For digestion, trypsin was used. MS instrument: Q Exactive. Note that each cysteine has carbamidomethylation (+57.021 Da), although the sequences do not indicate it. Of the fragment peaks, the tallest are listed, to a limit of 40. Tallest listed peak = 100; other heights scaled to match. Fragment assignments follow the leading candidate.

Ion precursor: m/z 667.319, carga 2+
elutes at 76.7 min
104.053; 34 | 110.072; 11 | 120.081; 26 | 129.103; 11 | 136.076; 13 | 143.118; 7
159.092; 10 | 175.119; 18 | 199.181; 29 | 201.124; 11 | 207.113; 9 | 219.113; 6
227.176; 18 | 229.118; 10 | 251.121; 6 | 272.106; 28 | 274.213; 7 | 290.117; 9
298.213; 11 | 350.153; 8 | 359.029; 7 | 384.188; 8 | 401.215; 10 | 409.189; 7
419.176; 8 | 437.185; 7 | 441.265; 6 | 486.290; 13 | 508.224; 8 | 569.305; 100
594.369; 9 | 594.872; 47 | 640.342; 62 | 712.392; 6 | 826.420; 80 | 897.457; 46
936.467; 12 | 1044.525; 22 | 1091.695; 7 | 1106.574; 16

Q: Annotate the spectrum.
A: 104.053 [immonium M]; 120.081 [immonium F]; 159.092 [immonium W]; 175.119 [y1]; 219.113 [internal FA]; 272.106 [b3-H2O]; 290.117 [b3]; 350.153 [internal MFA]; 384.188 [y3-NH3]; 401.215 [y3]; 409.189 [a4]; 419.176 [b4-H2O]; 437.185 [b4]; 508.224 [b5]; 569.305 [y5]; 640.342 [y6]; 826.420 [y7]; 897.457 [y8]; 1044.525 [y9]

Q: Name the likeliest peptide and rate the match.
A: ASMFAWAPAPER
Conf.: 99%

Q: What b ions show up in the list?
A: b3, b4 and b5.

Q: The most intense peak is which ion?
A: m/z 569.305 is labelled y5, which refers to the last 5 residues (PAPER), charge 1+.